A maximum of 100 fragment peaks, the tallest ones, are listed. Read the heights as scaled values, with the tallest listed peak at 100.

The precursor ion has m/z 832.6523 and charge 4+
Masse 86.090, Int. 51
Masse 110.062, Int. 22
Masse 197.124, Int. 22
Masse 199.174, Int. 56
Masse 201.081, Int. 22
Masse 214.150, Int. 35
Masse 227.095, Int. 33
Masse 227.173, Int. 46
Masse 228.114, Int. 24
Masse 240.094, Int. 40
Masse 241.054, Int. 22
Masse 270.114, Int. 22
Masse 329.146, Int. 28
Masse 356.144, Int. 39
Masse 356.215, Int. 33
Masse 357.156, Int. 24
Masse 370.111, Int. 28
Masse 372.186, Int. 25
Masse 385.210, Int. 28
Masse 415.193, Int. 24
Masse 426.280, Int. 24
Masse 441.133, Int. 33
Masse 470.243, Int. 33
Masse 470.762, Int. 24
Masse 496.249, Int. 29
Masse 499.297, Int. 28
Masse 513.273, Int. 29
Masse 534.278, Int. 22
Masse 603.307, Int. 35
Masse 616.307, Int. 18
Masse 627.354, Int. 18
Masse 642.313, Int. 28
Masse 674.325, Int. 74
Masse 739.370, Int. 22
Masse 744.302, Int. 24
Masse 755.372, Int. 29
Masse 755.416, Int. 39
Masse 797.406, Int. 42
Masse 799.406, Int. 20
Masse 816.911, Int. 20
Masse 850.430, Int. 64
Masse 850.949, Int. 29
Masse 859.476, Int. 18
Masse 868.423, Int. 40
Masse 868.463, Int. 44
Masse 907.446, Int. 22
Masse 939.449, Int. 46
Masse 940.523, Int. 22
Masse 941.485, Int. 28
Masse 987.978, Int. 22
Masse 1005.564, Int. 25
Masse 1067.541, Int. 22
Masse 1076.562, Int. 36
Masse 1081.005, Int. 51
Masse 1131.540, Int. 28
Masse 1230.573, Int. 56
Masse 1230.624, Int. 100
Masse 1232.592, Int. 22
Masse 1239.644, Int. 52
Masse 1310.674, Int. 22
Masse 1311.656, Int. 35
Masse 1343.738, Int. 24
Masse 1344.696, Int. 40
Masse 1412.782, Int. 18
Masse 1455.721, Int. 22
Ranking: {"LLEAAEQLAQTGEC[+57.0215]DPEEIYQAAHQLEDR": "90%"}
Modifications: carbamidomethylation on C14
Mass error: +13.2 ppm
Share of listed intensity explained: 21%
Bonds covered: 8 of 28
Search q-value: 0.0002
Organism: Homo sapiens
Observed mass: 3326.580 Da
Order not shown by the fragments: A4-Q7, A9-I19, A23-R29
Ions assigned: 868.423: y(7) | 939.449: y(8) | 470.243: y(8)^2+ | 1067.541: y(9) | 1230.573: y(10) | 227.173: b(2) | 356.215: b(3) | 755.372: b(7) | 868.463: b(8) | 642.313: y(5)-H2O | 850.430: y(7)-H2O

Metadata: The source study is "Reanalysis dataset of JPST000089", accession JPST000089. The sample originates from Homo sapiens. Recorded for this sample: strain: TIG-120; material: dermal fibroblast cells. Protease: trypsin. Instrument = TripleTOF 5600.